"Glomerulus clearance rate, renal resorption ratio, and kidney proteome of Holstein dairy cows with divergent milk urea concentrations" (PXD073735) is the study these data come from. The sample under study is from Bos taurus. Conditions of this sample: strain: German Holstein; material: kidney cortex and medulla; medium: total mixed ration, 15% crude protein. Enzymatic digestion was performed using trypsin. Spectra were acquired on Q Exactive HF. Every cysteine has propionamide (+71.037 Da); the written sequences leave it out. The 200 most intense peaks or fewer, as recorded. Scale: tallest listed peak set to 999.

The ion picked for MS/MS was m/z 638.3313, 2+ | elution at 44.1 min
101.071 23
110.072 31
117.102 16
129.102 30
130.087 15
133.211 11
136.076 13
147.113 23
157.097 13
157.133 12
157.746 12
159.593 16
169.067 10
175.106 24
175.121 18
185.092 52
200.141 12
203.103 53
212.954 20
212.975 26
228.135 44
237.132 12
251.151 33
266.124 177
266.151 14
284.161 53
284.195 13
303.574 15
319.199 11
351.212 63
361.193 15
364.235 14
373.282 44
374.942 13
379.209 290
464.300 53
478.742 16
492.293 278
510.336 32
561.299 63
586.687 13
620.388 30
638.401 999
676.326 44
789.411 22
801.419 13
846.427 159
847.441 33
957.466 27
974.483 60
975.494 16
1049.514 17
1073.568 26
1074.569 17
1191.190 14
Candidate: TTVQGLDGLSER 99%
Formula: C52H90N16O21; Monoisotopic mass: 1274.6466 Da; Precursor mass error: +1.1 ppm; Neutral mass: 1274.648 Da; Cleavage: one end was not made by the enzyme; Stretches of unproven order: G8-E11
Peaks accounted for: Imm-Q = 101.07 | a2 = 175.11 | y1 = 175.12 | b2-H2O = 185.09 | b2 = 203.10 | b3-H2O = 284.16 | y9-H2O(2+) = 478.74 | y5 = 561.30 | y6 = 676.33 | y7 = 789.41 | y8 = 846.43 | y9-NH3 = 957.47 | y9 = 974.48 | y9+i = 975.49 | y10 = 1073.57 | y10+i = 1074.57